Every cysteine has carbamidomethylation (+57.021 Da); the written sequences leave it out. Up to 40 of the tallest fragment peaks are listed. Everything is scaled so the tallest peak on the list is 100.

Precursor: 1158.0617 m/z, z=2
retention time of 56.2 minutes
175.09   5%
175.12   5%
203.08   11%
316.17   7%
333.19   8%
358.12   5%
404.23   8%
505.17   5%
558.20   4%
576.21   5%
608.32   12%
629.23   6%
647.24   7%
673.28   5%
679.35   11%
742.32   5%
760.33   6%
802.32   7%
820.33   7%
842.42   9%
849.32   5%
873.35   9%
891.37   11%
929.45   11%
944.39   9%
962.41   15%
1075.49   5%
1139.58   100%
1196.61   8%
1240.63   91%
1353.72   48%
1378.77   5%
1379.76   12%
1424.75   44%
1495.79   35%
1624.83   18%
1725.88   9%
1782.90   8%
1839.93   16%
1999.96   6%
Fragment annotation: 175.12 is y1 +R; 333.19 is y3 +SA; 404.23 is y4 +A; 608.32 is y6 +GF; 679.35 is y7 +A; 842.42 is y8 +Y; 929.45 is y9 +S; 1139.58 is y11 +PL; 1240.63 is y12 +T; 1353.72 is y13 +I; 1424.75 is y14 +A; 1495.79 is y15 +A; 1624.83 is y16 +E; 1725.88 is y17 +T; 1782.90 is y18 +G; 1839.93 is y19 +G; 1999.96 is y20 +C; 203.08 is b2 +AM; 316.17 is b3 +I; 820.33 is b8; 891.37 is b9 +A; 962.41 is b10 +A; 1075.49 is b11 +I; 673.28 is b7-18; 802.32 is b8-18; 873.35 is b9-18; 944.39 is b10-18; 175.09 is a2
Call: AMICGGTEAAITPLSYAGFASAR (prob. 0.99)
Mods: only the fixed ones
Chemical formula: C100H159N27O32S2
Calculated monoisotopic mass: 2314.1086 Da
Error: +0.1 ppm
Matched intensity: 88%
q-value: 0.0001
Protein match: 3-oxoacyl-[acyl-carrier-protein] synthase 2 (fabF, P73283)
Protein positions: 188-210
Observed mass: 2314.109 Da
Order not fixed by the main ion series: A1-M2, P13-L14, G18-F19, S21-A22

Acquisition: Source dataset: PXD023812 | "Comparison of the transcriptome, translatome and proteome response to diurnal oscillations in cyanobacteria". The sample was sourced from Synechocystis sp. PCC 6803 substr. GT-I. Experimental condition: strain: PCC 6803 substrain GT-I; material: cells; medium: BG-11; setting: turbidostat photobioreactor, artificial day-night light regime, 7% CO2. The protease used was trypsin. Instrument: Q Exactive HF, HCD.